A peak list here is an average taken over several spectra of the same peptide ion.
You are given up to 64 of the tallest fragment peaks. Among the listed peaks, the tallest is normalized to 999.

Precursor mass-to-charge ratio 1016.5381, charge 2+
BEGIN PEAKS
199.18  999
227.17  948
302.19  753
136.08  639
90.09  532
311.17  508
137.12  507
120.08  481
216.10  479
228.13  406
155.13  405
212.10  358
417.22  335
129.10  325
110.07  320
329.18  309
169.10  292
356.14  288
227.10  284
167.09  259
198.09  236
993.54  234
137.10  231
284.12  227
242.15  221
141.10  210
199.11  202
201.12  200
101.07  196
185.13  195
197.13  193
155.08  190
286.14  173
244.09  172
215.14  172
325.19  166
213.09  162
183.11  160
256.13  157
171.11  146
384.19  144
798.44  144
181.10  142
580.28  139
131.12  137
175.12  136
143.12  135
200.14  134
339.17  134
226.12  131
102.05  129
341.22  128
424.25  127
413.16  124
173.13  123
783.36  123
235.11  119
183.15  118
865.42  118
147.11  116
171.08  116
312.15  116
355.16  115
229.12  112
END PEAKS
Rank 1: LGPEEITADIPNVGEAALSK[Label:13C(6)15N(2)], tentative, 60%
Explained peaks:
BEGIN PEAKS
199.18  999 n/a
227.17  948 n/a
302.19  753 n/a
136.08  639 n/a
90.09  532 n/a
311.17  508 n/a
137.12  507 y1-18
120.08  481 n/a
216.10  479 n/a
228.13  406 n/a
155.13  405 y1
212.10  358 n/a
417.22  335 n/a
129.10  325 n/a
110.07  320 n/a
329.18  309 n/a
169.10  292 n/a
356.14  288 n/a
227.10  284 n/a
167.09  259 n/a
198.09  236 n/a
993.54  234 y10
137.10  231 n/a
284.12  227 n/a
242.15  221 n/a
141.10  210 n/a
199.11  202 n/a
201.12  200 n/a
101.07  196 n/a
185.13  195 n/a
197.13  193 n/a
155.08  190 n/a
286.14  173 n/a
244.09  172 n/a
215.14  172 n/a
325.19  166 n/a
213.09  162 n/a
183.11  160 n/a
256.13  157 n/a
171.11  146 b2
384.19  144 n/a
798.44  144 n/a
181.10  142 n/a
580.28  139 n/a
131.12  137 n/a
175.12  136 n/a
143.12  135 a2
200.14  134 n/a
339.17  134 n/a
226.12  131 n/a
102.05  129 imm E
341.22  128 n/a
424.25  127 n/a
413.16  124 n/a
173.13  123 n/a
783.36  123 n/a
235.11  119 n/a
183.15  118 n/a
865.42  118 n/a
147.11  116 n/a
171.08  116 n/a
312.15  116 n/a
355.16  115 n/a
229.12  112 n/a
END PEAKS

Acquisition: Sample origin: Escherichia coli. For these spectra the fragmentation method was HCD.